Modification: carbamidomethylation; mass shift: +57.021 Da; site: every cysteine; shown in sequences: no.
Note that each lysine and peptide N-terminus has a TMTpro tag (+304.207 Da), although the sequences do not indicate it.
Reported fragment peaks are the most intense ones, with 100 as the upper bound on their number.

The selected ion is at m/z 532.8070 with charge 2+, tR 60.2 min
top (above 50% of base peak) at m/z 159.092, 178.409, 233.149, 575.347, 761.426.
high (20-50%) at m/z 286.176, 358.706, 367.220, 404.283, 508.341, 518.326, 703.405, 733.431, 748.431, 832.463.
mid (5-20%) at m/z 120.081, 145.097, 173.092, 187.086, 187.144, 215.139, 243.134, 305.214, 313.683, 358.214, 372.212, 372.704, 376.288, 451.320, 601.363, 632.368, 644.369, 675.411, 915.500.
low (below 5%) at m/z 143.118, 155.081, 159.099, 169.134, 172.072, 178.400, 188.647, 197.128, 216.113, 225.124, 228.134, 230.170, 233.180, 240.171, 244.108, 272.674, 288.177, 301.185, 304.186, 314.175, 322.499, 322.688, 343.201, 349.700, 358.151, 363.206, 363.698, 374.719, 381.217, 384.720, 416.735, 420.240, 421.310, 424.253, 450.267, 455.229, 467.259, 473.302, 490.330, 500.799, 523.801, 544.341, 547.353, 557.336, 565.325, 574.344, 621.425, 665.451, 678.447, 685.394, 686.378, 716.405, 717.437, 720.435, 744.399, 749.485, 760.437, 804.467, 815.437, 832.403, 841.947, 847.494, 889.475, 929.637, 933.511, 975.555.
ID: VNGWATL, probability 99%
PTMs: only the fixed ones
Chemical formula: C43[13C]7H78N10[15N]2O13
Calculated mass: 1063.5987 Da
Explained intensity: 56%
Cleavages seen: 6 of 6
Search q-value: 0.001
Protein: Integrin alpha-3 (ITGA3, P26006)
Species: Homo sapiens
Observed mass: 1063.599 Da
Order not shown by the fragments: none
Peak annotations: [(233.149, "y2"), (304.186, "y3"), (404.283, "b1"), (518.326, "b2"), (575.347, "b3"), (761.426, "b4"), (832.463, "b5"), (933.511, "b6"), (215.139, "y2-H2O"), (286.176, "y3-H2O"), (557.336, "b3-H2O"), (744.399, "b4-NH3"), (815.437, "b5-NH3"), (915.500, "b6-H2O"), (376.288, "a1"), (490.330, "a2"), (547.353, "a3"), (733.431, "a4"), (804.467, "a5"), (523.801, "precursor-H2O^2"), (145.097, "int(AT-CO)"), (155.081, "int(AT-H2O)"), (172.072, "int(NG)"), (173.092, "int(AT)"), (216.113, "int(GW-CO)"), (244.108, "int(GW)"), (358.151, "int(NGW)"), (159.092, "imm. W"), (305.214, "whole tag")]

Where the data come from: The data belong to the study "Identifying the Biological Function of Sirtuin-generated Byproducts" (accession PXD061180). Taxonomy: Homo sapiens. HCT116 NP-40 lysates treated 30 min with 1 mM metabolite or water, heated 48-58 °C, soluble fraction pooled, SP3 trypsin/LysC digestion, TMTpro labelling, basic RP fractionation (12 fractions), nanoLC-MS/MS on Orbitrap Fusion Lumos, HCD MS2. Experimental condition: strain: HCT116; material: cell lysate; extract: soluble fraction after 48-58 °C heat gradient; multiplexed treatments: water control, O-acetyl-ADP-ribose, ADP-ribose, nicotinamide, NAD, AMP (1 mM each). Protease for the digest: trypsin. Spectra were acquired by HCD fragmentation; the instrument was Orbitrap Fusion Lumos.